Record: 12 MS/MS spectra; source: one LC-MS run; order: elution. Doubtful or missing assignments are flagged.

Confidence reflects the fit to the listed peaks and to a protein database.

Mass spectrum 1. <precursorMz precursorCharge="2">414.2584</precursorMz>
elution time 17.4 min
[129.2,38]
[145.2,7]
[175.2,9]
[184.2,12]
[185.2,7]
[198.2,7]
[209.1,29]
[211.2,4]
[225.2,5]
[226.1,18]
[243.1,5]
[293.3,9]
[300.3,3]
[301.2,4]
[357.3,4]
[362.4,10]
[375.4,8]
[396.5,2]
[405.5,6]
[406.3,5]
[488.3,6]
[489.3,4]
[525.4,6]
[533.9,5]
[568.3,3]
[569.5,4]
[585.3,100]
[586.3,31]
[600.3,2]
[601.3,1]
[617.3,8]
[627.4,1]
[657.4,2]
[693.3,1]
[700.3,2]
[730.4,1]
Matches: {"NKPLISR": "90%"}
Error: -0.3 ppm
Cleavages seen: 4 of 6
Observed mass: 826.502 Da
Ions assigned: 585.3 (y5) | 586.3 (y5 iso1) | 226.1 (b2-NH3) | 293.3 (y5++) | 175.2 (y1) | 375.4 (y3) | 488.3 (y4) | 243.1 (b2) | 225.2 (b2-H2O) | 568.3 (y5-NH3)

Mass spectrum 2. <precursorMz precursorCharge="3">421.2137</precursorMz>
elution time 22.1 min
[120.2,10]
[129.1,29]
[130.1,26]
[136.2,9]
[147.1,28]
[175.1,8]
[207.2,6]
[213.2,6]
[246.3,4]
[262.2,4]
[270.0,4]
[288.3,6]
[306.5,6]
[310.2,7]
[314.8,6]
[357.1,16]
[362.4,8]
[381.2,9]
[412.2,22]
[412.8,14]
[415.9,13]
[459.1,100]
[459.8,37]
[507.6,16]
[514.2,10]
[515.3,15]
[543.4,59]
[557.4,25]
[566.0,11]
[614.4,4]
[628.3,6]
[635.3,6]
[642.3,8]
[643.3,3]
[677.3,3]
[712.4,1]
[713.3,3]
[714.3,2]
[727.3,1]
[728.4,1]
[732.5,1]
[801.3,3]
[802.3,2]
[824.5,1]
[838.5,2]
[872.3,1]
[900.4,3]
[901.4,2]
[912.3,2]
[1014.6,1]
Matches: unidentified
Observed mass: 1260.619 Da

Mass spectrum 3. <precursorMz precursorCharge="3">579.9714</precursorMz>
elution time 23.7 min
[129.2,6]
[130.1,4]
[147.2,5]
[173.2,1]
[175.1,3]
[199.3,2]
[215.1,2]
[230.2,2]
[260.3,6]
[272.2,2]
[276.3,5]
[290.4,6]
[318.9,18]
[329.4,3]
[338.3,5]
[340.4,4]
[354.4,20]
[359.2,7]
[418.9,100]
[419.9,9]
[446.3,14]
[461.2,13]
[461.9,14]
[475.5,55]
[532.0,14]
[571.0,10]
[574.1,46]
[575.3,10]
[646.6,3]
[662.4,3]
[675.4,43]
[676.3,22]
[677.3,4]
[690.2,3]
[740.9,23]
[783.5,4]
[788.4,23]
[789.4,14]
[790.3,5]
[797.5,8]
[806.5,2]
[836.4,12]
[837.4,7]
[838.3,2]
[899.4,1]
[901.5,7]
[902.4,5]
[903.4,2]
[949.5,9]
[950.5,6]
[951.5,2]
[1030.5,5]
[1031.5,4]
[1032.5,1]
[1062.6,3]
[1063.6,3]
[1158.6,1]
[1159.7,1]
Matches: {"ARVDHGAEIITQSPSR isolated at M+1": "90%"}
Cleavages seen: 9 of 15
Observed mass: 1736.892 Da (M+1 peak)
Ions assigned: 418.9 (b8++) | 475.5 (b9++) | 675.4 (y6) | 788.4 (y7) | 676.3 (y6 iso1) | 354.4 (b7++) | 318.9 (b6++) | 446.3 (y4) | 789.4 (y7 iso1) | 532.0 (b10++) | 836.4 (b8) | 571.0 (y11-H2O++) | 949.5 (b9) | 359.2 (y3) | 837.4 (b8 iso1) | 901.5 (y8) | 950.5 (b9 iso1) | 1030.5 (y9) | 338.3 (y6++) | 646.6 (b12++) | 1062.6 (b10) | 175.1 (y1) | 1158.6 (y11) | 1159.7 (y11 iso1)

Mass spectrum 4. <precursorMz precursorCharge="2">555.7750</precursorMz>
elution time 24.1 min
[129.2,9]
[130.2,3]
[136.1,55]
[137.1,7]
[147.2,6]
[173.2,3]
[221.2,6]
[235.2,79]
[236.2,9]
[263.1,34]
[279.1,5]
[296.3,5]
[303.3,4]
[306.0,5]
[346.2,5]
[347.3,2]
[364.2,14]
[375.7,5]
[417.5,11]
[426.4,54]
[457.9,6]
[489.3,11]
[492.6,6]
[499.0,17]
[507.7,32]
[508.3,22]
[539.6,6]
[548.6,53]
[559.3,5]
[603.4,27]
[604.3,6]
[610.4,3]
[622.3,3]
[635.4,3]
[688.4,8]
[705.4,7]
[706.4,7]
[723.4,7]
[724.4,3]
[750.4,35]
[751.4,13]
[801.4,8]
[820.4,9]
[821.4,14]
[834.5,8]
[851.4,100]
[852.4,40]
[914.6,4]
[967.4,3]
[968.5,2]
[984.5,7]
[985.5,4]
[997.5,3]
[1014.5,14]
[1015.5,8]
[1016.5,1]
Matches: {"FPDENFTLK": "35%"}
Observed mass: 1109.535 Da
Ions assigned: 851.4 (b7) | 852.4 (b7 iso1) | 750.4 (b6) | 603.4 (b5) | 508.3 (y4) | 489.3 (b4) | 129.2 (y1-H2O) | 834.5 (b7-NH3) | 147.2 (y1) | 604.3 (b5 iso1)

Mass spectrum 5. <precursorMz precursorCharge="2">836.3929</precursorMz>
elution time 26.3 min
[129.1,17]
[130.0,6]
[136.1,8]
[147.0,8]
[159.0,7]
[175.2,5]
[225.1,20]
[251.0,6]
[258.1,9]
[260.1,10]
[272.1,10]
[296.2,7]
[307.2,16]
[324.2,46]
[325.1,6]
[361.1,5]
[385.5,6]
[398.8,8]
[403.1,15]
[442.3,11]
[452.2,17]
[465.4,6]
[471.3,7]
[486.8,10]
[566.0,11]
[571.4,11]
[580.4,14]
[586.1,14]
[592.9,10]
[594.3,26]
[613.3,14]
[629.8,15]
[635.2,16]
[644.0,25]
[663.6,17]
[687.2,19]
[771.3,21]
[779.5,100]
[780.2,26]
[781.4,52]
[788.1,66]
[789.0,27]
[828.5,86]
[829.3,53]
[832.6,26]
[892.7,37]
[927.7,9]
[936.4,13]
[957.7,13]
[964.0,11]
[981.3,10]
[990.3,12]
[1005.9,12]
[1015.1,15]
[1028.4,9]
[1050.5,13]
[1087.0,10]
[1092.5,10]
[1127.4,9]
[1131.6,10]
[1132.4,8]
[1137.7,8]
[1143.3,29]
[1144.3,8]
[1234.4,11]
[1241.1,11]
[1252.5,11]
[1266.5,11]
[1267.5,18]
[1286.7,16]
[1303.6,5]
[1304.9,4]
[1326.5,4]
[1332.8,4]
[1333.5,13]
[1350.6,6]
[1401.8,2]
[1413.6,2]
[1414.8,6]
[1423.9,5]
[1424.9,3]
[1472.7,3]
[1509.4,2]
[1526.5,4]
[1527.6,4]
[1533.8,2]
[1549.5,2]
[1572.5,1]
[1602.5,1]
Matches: unknown
Observed mass: 1670.771 Da

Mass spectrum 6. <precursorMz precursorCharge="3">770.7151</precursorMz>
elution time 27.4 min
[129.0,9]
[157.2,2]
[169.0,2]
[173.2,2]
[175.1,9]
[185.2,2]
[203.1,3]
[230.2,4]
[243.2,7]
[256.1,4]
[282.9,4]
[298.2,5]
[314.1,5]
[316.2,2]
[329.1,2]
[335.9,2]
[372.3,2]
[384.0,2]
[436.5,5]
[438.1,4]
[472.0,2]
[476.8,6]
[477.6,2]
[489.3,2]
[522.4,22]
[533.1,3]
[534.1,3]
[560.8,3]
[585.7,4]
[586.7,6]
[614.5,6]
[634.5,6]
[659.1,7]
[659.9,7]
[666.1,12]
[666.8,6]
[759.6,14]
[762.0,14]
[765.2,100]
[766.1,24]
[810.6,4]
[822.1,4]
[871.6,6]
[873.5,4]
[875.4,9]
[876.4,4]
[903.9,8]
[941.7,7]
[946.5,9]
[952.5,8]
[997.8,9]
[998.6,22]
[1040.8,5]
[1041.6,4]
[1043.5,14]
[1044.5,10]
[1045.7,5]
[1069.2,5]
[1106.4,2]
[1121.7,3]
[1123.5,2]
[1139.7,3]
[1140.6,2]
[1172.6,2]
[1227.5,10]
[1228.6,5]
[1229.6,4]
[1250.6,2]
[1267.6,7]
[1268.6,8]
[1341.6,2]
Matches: {"DSLPSGPREEAKPASPSSVQDR": "90%"}
Error: -0.6 ppm
Cleavages seen: 7 of 21
Observed mass: 2309.123 Da
Ions assigned: 522.4 (y10++) | 762.0 (b15++) | 1043.5 (y10) | 666.1 (y19+++) | 1044.5 (y10 iso1) | 875.4 (y8) | 946.5 (y9) | 175.1 (y1) | 997.8 (y19++) | 1267.6 (b12) | 634.5 (b12++) | 298.2 (b3-H2O) | 876.4 (y8 iso1) | 203.1 (b2) | 316.2 (b3)

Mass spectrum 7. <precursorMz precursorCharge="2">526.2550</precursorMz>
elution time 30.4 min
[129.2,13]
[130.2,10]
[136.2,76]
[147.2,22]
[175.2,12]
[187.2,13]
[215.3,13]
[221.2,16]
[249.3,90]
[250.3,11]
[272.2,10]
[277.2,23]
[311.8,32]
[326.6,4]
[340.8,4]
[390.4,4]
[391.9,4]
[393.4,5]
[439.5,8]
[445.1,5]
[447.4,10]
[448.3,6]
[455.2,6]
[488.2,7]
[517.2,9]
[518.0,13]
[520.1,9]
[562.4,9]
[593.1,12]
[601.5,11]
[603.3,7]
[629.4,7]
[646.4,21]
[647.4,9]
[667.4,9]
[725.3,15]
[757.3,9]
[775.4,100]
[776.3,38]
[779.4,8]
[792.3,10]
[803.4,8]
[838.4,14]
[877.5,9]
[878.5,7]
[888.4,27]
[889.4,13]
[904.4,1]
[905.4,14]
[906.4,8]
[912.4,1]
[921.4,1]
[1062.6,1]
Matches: {"YIQEQNEK": "95%"}
Error: -2.6 ppm
Cleavages seen: 3 of 7
Observed mass: 1050.495 Da
Ions assigned: 775.4 (y6) | 249.3 (a2) | 888.4 (y7) | 277.2 (b2) | 147.2 (y1) | 905.4 (b7) | 889.4 (y7 iso1) | 757.3 (y6-H2O) | 906.4 (b7 iso1) | 629.4 (y5-H2O)

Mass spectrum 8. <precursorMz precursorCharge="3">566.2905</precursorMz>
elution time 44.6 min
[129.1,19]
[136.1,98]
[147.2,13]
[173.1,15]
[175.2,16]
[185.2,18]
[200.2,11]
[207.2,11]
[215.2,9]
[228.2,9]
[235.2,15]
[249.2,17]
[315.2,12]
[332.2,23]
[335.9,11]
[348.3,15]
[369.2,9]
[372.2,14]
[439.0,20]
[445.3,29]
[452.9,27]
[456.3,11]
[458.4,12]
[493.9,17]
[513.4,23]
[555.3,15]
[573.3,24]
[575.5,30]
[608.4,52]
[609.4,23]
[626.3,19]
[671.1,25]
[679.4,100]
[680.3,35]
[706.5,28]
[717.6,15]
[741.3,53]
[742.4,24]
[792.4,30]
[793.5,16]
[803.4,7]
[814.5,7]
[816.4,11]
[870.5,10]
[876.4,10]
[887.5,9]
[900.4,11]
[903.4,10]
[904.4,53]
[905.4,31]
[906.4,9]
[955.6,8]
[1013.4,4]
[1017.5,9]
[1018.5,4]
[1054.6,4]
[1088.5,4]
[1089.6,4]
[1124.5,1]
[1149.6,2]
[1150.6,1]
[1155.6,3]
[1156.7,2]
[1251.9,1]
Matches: unknown
Observed mass: 1695.850 Da

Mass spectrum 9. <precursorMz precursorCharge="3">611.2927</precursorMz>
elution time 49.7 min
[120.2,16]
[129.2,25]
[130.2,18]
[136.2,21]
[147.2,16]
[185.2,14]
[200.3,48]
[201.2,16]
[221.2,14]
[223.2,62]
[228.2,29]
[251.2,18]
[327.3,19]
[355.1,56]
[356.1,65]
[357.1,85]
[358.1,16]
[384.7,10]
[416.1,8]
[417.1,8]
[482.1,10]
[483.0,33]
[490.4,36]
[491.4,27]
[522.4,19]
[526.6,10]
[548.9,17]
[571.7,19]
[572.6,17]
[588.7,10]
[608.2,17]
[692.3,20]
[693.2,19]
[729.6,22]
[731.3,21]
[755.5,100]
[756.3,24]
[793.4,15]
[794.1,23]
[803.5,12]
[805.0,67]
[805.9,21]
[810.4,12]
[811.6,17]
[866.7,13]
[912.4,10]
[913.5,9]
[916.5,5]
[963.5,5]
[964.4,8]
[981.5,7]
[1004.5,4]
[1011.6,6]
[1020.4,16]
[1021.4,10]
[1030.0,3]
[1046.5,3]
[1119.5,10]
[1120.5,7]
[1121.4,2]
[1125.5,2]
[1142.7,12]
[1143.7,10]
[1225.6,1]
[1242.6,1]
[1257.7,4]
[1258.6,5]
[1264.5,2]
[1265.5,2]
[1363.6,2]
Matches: not identified
Observed mass: 1830.856 Da

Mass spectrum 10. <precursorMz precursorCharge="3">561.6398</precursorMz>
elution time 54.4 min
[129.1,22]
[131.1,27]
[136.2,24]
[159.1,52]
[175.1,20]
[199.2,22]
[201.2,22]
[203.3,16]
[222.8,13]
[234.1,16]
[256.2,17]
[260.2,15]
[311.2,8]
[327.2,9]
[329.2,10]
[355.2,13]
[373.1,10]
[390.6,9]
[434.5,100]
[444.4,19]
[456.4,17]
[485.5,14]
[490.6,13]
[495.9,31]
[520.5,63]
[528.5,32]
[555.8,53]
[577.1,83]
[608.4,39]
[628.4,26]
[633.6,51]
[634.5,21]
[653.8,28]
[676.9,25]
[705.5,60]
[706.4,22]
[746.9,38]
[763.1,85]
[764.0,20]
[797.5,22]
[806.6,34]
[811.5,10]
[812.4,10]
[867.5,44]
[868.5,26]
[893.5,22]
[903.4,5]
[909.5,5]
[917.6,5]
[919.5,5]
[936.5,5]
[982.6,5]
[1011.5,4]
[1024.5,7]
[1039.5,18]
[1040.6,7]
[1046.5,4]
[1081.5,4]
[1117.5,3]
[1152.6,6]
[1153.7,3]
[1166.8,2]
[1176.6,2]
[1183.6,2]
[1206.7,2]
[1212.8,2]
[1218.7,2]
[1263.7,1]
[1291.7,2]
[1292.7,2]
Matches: {"SLRPPAASSASGAARQR": "40%"}
Observed mass: 1681.898 Da
Ions assigned: 434.5 (b9++) | 577.1 (b13++) | 555.8 (precursor-H2O+++) | 867.5 (b9) | 495.9 (y10++) | 868.5 (b9 iso1) | 201.2 (b2) | 175.1 (y1) | 329.2 (a3) | 373.1 (y7++) | 390.6 (b8++) | 903.4 (y9) | 1206.7 (b14-H2O)

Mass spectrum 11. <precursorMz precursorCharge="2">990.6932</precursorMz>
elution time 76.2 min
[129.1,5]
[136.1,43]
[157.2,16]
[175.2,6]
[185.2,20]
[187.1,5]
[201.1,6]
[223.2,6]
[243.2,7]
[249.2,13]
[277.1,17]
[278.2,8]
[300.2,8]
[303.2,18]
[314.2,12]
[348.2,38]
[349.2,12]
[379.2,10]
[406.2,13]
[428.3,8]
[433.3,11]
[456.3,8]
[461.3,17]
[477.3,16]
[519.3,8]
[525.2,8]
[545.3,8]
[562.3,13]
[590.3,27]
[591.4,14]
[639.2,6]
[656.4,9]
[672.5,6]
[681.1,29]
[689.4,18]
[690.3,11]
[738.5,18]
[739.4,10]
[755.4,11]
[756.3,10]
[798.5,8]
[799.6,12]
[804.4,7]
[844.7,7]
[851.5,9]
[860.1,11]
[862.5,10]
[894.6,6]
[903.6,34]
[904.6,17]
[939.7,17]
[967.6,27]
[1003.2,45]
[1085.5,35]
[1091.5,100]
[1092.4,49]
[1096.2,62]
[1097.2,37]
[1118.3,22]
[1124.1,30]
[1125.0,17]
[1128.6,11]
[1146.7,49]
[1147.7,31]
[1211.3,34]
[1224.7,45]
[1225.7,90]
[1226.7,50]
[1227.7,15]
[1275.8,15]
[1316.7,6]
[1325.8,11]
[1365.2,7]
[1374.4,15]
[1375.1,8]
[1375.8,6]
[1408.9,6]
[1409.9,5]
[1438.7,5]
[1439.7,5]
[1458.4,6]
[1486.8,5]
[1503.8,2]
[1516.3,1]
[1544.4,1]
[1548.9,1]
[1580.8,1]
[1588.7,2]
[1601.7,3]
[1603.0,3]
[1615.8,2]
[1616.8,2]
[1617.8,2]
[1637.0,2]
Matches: no confident match
Observed mass: 1979.372 Da

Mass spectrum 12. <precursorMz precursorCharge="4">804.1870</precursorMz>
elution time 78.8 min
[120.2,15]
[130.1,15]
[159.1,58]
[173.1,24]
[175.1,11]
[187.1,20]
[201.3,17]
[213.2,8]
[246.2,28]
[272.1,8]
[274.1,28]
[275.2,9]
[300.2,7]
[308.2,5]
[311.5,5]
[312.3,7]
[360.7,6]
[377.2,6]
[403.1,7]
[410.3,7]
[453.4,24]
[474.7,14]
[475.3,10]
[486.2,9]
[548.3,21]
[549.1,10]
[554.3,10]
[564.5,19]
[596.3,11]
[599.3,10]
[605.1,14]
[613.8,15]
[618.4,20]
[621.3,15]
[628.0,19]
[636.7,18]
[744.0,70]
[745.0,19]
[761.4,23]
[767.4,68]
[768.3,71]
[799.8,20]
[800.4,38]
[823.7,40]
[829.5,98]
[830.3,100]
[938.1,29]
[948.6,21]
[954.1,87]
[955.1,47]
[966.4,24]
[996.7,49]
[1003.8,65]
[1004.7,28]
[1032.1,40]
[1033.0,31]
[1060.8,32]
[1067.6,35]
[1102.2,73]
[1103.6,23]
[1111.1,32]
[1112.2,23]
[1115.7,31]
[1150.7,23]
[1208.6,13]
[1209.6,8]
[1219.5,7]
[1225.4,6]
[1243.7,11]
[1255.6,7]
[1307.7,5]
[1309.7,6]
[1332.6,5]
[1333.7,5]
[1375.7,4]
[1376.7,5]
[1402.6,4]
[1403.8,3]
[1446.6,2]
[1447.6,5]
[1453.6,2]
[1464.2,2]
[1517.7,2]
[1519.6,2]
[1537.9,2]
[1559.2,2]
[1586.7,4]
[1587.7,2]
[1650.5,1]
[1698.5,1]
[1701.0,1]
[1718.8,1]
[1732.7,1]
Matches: no reliable match
Observed mass: 3212.719 Da

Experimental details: organism=Mus musculus. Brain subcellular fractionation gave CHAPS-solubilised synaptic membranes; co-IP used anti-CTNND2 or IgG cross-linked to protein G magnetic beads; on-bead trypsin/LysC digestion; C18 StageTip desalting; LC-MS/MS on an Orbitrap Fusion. Experimental condition: strain: Swiss; material: brain synaptic membrane fraction; time: postnatal day 15. Digestion of the proteins employed trypsin. MS2 spectra: HCD, acquired on Orbitrap Fusion. Fragment m/z values are accurate only to about 0.5.